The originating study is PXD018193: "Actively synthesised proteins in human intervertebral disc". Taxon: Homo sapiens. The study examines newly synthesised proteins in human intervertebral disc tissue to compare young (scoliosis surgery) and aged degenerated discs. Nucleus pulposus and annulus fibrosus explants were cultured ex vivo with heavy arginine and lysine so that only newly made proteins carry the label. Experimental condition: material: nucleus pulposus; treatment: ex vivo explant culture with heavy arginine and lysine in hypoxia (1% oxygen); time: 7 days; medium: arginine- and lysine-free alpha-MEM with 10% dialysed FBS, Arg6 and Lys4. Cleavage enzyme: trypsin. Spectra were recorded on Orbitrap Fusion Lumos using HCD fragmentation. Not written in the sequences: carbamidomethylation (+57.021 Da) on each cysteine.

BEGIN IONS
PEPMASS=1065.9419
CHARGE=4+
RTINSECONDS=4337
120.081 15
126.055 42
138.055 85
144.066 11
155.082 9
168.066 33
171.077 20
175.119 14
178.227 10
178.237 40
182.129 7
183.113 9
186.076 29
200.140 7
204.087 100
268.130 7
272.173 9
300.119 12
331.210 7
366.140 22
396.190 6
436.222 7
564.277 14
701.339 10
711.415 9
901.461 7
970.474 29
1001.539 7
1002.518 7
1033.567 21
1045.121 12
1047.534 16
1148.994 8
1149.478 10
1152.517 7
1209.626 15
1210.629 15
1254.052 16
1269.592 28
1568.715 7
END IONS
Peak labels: none made
Candidates: not identified
Neutral mass: 4259.738 Da